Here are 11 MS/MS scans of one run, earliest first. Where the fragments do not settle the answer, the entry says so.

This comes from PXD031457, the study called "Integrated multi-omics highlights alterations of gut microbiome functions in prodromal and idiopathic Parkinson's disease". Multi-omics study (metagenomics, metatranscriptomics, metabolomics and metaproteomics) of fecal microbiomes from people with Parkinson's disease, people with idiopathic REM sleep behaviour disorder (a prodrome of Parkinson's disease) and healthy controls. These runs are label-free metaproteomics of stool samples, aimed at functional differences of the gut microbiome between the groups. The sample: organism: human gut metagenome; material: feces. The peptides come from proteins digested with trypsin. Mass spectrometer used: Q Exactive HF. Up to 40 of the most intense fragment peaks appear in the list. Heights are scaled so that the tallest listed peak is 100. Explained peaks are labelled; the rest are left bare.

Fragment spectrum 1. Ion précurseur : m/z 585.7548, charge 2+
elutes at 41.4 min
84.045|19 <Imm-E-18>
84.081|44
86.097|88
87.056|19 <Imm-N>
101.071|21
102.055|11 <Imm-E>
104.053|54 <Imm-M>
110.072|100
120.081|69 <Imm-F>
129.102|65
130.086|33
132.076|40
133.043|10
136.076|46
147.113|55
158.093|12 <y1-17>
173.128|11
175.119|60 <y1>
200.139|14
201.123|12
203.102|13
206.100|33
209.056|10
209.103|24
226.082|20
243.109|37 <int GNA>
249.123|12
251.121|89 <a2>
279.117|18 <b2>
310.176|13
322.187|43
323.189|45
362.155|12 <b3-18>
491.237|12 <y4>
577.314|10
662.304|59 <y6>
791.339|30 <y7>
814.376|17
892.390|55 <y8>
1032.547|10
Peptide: MFTEGNANMR
Confidence in the match: 99%
Precursor error: -0.6 ppm
Termini: one end was not made by the enzyme

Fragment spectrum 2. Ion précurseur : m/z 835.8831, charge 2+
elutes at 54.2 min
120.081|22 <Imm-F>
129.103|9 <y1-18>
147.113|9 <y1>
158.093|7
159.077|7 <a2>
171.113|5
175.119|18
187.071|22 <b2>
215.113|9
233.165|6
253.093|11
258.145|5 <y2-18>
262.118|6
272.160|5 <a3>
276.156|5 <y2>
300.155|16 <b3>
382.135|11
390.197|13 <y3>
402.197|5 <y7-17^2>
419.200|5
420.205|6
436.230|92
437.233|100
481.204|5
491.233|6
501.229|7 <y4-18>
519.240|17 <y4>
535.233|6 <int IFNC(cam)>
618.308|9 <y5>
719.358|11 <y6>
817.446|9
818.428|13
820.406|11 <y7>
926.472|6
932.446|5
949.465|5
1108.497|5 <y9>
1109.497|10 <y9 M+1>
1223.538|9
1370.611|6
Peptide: GEIFNC(cam)QTTVENEK isolated at M+2
Confidence in the match: 98%

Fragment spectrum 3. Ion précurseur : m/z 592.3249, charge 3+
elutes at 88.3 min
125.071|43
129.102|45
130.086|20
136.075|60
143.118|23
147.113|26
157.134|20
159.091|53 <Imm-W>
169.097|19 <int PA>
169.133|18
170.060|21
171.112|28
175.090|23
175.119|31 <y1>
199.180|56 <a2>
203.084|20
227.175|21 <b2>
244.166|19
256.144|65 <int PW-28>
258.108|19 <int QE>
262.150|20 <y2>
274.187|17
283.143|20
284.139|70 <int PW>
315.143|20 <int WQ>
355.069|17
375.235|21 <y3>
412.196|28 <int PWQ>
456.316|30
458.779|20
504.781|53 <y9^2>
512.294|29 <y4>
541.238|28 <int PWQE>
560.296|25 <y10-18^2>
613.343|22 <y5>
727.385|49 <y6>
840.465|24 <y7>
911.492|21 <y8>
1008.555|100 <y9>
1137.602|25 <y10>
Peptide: ILPWQEPALNTHLSR
Confidence in the match: 99%
Precursor error: +0.2 ppm
Termini: one end was not made by the enzyme

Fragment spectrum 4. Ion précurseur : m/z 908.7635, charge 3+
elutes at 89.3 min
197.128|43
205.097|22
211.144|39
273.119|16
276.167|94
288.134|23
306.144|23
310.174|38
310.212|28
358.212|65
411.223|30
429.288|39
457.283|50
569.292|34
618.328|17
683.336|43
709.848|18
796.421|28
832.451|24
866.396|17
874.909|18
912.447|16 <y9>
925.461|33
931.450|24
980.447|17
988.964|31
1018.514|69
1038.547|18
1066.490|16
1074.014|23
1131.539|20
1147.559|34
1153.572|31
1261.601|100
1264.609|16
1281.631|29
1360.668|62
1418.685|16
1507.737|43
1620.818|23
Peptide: GAASGLAVGLPDGQMGN(deam)SEVGHMNIGAGR
Confidence in the match: 15%
Alternatives: GAASGLAVGLPDGQ(deam)MGNSEVGHMNIGAGR, 10%; GFTSLKMSEDNKFVYNDDIVDMR, 10%

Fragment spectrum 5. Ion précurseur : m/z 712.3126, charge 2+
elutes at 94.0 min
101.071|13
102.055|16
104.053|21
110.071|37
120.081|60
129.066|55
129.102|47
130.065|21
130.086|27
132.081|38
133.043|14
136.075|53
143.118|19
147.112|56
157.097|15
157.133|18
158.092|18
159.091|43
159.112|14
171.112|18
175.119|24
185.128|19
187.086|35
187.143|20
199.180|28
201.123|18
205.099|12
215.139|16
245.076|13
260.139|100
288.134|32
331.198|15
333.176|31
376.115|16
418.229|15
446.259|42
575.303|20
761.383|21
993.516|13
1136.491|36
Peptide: none found

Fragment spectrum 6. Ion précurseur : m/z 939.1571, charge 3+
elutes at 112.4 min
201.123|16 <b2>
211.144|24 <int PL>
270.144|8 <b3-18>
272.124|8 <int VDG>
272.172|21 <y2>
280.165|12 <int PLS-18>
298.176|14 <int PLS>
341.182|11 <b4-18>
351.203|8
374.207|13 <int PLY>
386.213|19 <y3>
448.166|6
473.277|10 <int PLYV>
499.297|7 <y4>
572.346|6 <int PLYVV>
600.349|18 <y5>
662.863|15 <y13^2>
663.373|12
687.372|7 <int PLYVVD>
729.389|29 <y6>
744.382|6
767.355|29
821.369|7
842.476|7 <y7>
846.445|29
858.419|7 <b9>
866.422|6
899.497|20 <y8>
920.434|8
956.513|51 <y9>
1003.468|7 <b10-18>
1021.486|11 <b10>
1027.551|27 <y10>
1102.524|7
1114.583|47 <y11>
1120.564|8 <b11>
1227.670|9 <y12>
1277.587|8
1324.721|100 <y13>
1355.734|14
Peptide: SISASSDPLYVVDGVPLSAGGIETINPR isolated at M+1
Confidence in the match: 99%

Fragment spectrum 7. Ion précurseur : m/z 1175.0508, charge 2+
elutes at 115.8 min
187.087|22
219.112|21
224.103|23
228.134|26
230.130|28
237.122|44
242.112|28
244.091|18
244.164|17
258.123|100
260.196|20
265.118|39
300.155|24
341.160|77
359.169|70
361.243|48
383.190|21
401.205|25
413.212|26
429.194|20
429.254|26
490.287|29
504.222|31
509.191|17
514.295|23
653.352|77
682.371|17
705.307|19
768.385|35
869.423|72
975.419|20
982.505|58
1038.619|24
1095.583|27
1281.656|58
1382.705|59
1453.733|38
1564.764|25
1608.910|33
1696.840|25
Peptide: not identified

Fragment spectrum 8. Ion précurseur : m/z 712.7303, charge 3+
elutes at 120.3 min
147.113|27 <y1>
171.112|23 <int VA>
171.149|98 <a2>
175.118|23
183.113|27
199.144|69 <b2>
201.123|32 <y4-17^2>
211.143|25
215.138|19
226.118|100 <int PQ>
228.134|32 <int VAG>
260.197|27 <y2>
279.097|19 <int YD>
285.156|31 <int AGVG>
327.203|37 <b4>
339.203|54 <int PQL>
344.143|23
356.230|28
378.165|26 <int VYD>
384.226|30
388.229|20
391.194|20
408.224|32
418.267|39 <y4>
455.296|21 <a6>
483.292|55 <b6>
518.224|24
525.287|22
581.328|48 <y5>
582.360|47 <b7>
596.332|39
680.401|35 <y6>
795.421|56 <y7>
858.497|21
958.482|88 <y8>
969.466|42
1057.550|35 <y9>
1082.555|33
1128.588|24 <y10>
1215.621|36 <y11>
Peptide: VVAGVGVPQLSAVYDVYSALK isolated at M+1
Confidence in the match: 99%

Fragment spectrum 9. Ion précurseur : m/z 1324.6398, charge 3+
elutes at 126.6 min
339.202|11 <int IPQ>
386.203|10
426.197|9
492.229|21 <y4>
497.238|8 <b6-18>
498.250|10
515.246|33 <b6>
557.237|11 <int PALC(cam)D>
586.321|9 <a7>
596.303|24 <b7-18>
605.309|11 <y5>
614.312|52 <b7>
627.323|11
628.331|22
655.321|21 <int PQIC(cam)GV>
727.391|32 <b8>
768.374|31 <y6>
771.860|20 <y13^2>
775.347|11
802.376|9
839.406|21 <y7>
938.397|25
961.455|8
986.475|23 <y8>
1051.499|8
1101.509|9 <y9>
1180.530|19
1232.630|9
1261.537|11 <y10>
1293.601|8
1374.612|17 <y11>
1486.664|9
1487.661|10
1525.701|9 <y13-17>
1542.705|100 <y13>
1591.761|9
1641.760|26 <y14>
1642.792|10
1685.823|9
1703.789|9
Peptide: EVAASGVIPQIC(cam)GVFGNC(cam)GGGLSVVPALC(cam)DFAYIEESK isolated at M+1
Confidence in the match: 90%

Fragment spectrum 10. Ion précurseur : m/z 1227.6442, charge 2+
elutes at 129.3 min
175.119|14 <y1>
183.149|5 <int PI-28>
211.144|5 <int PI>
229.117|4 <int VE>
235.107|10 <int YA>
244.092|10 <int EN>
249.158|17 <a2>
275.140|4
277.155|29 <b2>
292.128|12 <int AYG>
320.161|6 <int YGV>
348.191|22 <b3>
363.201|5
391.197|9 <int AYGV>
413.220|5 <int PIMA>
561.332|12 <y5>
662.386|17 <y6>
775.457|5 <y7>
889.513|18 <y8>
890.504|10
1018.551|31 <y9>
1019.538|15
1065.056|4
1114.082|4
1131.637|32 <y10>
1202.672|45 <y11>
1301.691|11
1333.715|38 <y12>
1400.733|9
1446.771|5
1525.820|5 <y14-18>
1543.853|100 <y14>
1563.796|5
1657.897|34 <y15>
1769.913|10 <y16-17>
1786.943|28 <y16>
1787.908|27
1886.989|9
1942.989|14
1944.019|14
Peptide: LYAYGVENPIMAIENLTATTLR isolated at M+1
Confidence in the match: 50%
Alternatives: LYAYGVENPLMAIENLTATTLR isolated at M+1, 50%

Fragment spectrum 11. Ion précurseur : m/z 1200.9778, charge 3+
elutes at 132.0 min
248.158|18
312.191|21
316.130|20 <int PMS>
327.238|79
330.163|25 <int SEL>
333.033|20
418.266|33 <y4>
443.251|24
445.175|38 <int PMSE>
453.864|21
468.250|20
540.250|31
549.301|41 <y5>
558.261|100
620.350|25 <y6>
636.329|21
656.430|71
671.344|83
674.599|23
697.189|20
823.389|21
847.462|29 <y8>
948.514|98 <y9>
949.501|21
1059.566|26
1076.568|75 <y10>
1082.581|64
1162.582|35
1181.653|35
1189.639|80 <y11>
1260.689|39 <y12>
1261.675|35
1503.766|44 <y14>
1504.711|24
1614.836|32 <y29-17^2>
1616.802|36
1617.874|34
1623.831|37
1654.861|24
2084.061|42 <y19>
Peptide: AIGLPMSELITDKFPLEQINEALQTNLAMTGLK isolated at M+1
Confidence in the match: 90%